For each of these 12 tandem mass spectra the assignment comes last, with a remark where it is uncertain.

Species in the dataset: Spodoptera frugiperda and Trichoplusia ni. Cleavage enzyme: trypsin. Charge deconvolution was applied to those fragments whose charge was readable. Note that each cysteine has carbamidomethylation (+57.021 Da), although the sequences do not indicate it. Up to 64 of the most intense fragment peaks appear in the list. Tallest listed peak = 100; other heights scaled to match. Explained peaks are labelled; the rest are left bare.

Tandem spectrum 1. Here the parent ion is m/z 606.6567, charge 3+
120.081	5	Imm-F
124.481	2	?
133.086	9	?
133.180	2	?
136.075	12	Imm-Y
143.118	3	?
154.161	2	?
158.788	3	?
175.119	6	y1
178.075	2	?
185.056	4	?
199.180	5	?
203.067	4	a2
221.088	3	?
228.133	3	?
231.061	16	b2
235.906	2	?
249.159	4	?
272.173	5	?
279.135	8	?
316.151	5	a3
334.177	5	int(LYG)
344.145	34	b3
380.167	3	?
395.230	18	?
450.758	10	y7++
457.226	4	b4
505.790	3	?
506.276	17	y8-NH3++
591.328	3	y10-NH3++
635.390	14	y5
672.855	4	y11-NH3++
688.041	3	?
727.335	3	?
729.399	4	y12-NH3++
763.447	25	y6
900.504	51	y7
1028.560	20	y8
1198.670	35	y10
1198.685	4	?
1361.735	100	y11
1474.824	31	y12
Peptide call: DDLLYGIQHQSLFLR 99%
Taxon: Trichoplusia ni; Observed mass: 1816.948 Da

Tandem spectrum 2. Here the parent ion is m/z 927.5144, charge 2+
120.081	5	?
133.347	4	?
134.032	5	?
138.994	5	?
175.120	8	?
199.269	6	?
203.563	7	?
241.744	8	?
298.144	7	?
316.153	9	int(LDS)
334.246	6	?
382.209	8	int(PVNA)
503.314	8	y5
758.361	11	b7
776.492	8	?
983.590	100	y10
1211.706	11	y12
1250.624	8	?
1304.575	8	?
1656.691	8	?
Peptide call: VDLDSLDIPVNAVATALK 60%
Observed mass: 1853.014 Da

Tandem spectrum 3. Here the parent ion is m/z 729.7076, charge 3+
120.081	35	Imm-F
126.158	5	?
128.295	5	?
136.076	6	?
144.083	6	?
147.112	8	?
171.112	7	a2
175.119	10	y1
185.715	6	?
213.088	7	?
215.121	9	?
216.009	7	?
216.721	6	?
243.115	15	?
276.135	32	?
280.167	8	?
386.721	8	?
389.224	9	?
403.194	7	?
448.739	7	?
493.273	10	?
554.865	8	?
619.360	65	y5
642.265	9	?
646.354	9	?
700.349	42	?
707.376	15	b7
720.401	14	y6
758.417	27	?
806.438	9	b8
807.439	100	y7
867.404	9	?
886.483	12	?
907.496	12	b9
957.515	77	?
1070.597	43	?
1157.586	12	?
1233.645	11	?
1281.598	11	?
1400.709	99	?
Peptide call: TPLPSPNVTPDNFSTPVFTR 90%
Taxon: Trichoplusia ni; Observed mass: 2186.101 Da

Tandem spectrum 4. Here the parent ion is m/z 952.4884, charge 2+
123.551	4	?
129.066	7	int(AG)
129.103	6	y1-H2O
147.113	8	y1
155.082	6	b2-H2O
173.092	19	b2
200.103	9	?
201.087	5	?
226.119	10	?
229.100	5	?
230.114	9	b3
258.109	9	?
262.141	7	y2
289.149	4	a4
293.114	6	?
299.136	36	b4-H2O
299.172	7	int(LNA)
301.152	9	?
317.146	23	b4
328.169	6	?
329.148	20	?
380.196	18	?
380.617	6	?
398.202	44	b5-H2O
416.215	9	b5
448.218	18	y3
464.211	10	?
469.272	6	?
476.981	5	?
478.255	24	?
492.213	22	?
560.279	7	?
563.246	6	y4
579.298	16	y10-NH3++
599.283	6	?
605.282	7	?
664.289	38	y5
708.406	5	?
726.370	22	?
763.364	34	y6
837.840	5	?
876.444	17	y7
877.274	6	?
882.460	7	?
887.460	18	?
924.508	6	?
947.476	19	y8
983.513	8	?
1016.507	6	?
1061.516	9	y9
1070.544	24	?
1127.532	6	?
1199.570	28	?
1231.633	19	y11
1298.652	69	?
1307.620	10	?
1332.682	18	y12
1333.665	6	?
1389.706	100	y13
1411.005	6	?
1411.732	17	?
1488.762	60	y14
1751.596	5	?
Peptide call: TAGSVVGTGLNALVTDWDK 99%
Observed mass: 1902.962 Da

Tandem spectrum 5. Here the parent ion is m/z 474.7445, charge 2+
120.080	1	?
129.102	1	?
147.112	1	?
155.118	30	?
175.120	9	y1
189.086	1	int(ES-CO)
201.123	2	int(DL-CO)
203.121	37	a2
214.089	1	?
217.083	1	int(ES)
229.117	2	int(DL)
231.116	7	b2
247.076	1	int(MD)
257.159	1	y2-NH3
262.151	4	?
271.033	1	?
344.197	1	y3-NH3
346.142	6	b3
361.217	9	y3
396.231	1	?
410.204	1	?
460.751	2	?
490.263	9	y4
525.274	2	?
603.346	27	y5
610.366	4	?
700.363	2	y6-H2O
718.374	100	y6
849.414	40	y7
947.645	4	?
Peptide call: VMDLESVR 99%
Observed mass: 947.474 Da

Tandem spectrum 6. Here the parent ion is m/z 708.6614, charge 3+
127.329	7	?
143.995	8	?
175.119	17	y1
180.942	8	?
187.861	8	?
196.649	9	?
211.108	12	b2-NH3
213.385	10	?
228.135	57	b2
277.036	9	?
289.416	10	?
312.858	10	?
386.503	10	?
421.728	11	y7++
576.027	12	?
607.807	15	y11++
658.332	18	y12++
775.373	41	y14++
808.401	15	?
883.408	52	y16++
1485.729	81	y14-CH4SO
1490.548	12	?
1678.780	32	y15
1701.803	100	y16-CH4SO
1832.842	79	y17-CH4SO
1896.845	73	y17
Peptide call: LNMSESM[Oxidation]TSAVDDRPIGER 90%
Observed mass: 2122.962 Da

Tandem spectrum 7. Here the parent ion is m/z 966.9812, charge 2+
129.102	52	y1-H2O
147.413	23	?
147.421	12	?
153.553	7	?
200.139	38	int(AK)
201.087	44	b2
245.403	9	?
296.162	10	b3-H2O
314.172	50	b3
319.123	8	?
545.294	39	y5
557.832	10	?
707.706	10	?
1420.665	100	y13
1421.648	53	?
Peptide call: EAIAKPNEGTTFEPEATK 60%
Observed mass: 1931.948 Da

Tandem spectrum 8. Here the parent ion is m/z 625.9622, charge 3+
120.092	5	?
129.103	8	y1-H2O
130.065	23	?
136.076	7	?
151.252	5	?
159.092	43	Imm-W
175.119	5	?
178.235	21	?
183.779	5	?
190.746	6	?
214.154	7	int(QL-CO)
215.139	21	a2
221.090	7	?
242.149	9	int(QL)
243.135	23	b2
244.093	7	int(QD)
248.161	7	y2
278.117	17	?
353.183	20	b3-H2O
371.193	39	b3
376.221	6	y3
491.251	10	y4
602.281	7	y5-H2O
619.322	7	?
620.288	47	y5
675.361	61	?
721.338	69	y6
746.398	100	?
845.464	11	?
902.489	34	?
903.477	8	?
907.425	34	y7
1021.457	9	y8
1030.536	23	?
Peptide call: IEQLQQDNWTEDQTK 99%
Taxon: Trichoplusia ni; Observed mass: 1874.865 Da

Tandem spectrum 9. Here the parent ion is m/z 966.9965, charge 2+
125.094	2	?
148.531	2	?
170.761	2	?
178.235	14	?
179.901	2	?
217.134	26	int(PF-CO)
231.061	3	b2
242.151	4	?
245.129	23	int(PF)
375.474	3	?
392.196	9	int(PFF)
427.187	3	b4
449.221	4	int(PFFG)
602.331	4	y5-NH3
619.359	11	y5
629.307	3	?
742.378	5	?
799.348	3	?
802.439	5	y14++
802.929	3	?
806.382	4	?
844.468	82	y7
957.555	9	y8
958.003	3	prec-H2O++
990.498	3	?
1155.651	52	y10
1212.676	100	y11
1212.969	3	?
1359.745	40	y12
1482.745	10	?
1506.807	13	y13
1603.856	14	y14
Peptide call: DDVPFFGPTLPQPSIFR 99%
Taxon: Trichoplusia ni; Observed mass: 1931.978 Da

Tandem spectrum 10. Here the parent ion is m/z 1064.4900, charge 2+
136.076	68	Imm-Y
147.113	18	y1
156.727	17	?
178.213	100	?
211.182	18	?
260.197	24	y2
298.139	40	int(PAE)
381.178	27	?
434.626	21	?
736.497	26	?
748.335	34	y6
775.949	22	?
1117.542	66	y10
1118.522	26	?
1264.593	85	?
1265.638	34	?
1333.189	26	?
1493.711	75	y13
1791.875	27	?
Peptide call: SSYPAETQFAQAVDEEDIK 90%
Observed mass: 2126.965 Da

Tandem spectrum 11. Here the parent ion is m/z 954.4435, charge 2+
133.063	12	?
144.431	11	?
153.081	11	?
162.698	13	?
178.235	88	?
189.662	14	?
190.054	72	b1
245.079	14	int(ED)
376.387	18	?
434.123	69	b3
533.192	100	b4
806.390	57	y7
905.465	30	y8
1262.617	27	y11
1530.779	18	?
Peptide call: [Acetyl]-M[Oxidation]EDVLDEIVSSEDLQK 90%
Observed mass: 1906.872 Da

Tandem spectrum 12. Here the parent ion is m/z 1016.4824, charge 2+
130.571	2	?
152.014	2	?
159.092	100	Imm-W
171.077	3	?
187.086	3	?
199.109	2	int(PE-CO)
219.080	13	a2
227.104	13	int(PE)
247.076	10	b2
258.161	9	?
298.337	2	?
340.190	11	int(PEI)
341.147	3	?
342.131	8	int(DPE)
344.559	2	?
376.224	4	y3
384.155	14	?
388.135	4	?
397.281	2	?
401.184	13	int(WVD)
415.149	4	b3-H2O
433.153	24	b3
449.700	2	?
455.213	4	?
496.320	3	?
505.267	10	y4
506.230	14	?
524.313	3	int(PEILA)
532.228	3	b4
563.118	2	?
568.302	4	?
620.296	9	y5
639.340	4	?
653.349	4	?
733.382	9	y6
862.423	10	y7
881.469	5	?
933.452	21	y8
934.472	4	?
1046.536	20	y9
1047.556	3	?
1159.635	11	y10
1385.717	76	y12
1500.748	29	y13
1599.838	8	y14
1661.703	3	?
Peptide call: DMWVDPEILAELDETQK 99%
Observed mass: 2030.950 Da